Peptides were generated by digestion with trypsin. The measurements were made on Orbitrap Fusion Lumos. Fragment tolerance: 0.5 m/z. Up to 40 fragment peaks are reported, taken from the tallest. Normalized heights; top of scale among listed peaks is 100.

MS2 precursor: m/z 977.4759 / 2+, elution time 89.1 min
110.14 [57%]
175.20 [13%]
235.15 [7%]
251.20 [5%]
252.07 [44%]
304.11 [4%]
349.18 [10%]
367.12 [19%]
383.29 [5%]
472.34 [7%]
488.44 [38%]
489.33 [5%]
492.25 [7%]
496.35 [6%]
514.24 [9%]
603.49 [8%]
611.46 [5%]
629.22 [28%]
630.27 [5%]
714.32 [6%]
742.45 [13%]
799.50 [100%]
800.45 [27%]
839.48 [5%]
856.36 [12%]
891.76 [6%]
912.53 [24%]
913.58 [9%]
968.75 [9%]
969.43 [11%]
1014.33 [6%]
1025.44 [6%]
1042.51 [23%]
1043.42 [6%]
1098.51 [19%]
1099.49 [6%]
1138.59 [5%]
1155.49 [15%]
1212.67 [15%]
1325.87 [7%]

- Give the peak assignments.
  175.20 y1 | 235.15 b2-NH3 | 252.07 b2 | 304.11 y2 | 349.18 b3-H2O | 367.12 b3 | 488.44 y4 | 489.33 y4 isotope | 496.35 b4-H2O | 514.24 b4 | 603.49 y5 | 611.46 b5-H2O | 629.22 b5 | 630.27 b5 isotope | 714.32 a6 | 742.45 b6 | 799.50 y7 | 800.45 y7 isotope | 839.48 b7-NH3 | 856.36 b7 | 912.53 y8 | 913.58 y8 isotope | 968.75 precursor-H2O^2 | 969.43 precursor-NH3^2 | 1014.33 a8 | 1025.44 b8-NH3 | 1042.51 b8 | 1043.42 b8 isotope | 1098.51 y9 | 1099.49 y9 isotope | 1138.59 b9-NH3 | 1155.49 b9 | 1212.67 y10 | 1325.87 y11

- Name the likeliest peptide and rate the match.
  {"HNDFDLNWIPVDAIER": "near certain"}

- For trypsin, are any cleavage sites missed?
  The peptide contains none.